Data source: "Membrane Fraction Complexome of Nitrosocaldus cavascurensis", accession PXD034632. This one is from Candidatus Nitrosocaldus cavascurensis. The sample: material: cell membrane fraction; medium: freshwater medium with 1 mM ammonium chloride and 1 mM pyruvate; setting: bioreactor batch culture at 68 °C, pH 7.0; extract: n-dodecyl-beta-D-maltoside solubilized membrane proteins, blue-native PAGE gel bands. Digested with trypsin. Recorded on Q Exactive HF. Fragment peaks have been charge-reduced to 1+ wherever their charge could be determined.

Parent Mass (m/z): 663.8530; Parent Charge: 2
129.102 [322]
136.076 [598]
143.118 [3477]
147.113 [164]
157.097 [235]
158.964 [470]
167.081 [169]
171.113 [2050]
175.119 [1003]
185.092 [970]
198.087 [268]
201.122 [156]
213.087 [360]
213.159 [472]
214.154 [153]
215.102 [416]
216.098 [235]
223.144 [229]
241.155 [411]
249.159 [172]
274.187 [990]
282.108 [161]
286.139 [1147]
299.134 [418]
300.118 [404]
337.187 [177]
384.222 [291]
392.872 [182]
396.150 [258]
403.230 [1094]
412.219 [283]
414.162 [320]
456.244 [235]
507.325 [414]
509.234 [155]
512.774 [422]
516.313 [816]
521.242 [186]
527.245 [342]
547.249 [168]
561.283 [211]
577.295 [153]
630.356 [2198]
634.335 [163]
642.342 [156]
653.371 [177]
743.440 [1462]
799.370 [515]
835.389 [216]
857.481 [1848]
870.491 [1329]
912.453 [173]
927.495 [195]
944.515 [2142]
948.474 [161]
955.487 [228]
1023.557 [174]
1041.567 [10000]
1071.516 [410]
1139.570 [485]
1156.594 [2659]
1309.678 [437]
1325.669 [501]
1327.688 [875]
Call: AVDPSNLNIEVR, high
Mods: none; Formula: C56H95N17O20; Monoisotopic mass: 1325.6939 Da; Precursor error: -1.9 ppm; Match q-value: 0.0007; Protein: Uncharacterized protein (NCAV_1579, A0A2K5AT13); Location: 66-77; Organism: Candidatus Nitrosocaldus
Ions assigned: y1 175.119; y2 274.187; y3 403.230; y4 516.313; y5 630.356; y6 743.440; y7 857.481; y8 944.515; y9 1041.567; y10 1156.594; b2 171.113; b3 286.139; y8-NH3 927.495; y9-H2O 1023.557; y9-NH3 2+ 512.774; y10-NH3 1139.570; a2 143.118; PS-CO internal 157.097; PS-H2O internal 167.081; PS internal 185.092; DP internal 213.087; VD internal 215.102; DPS-H2O internal 282.108; PSN internal 299.134; DPS internal 300.118; PSNL internal 412.219; DPSN internal 414.162; NIEV internal 456.244